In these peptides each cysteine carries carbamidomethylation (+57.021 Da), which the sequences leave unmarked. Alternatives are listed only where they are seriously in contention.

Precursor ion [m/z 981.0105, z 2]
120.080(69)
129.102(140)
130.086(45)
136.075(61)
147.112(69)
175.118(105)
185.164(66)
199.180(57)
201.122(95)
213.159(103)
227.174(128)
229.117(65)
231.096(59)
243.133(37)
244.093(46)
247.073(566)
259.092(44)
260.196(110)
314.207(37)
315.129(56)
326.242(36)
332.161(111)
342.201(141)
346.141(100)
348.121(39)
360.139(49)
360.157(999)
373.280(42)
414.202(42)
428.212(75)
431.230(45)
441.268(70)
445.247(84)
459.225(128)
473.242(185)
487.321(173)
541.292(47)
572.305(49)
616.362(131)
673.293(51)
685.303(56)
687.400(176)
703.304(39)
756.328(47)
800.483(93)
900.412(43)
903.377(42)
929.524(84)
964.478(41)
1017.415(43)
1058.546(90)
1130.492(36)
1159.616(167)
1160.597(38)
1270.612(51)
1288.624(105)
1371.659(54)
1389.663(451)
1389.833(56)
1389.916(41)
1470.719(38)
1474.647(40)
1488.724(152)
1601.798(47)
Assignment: MDILVTETEELAENILK, 99%
Chemical formula: C85H145N19O31S | Monoisotopic mass: 1960.0075 Da | Precursor mass error: -0.5 ppm | Cleavages seen: 13 of 16 | Precursor neutral mass: 1960.006 Da | Order not fixed by the main ion series: M1-D2, T6-E7, T8-E9
Labelled peaks: 147.11 = y1, 260.20 = y2, 373.28 = y3, 487.32 = y4, 616.36 = y5, 687.40 = y6, 800.48 = y7, 929.52 = y8, 1159.62 = y10, 247.07 = b2, 360.16 = b3, 473.24 = b4, 572.31 = b5, 129.10 = y1-H2O, 130.09 = y1-NH3, 332.16 = a3, 445.25 = a4, 185.16 = int(LV-CO), 199.18 = int(IL-CO), 201.12 = int(VT), 213.16 = int(LV), 227.17 = int(IL), 229.12 = int(DI), 231.10 = int(TE), 243.13 = int(EL), 244.09 = int(EN), 259.09 = int(EE), 314.21 = int(LVT), 315.13 = int(AEN), 326.24 = int(ILV), 342.20 = int(DIL), 360.14 = int(ETE), 428.21 = int(LAEN), 441.27 = int(DILV)

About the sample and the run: The sample derives from Homo sapiens. Digestion of the proteins employed trypsin. Fragmentation type: HCD.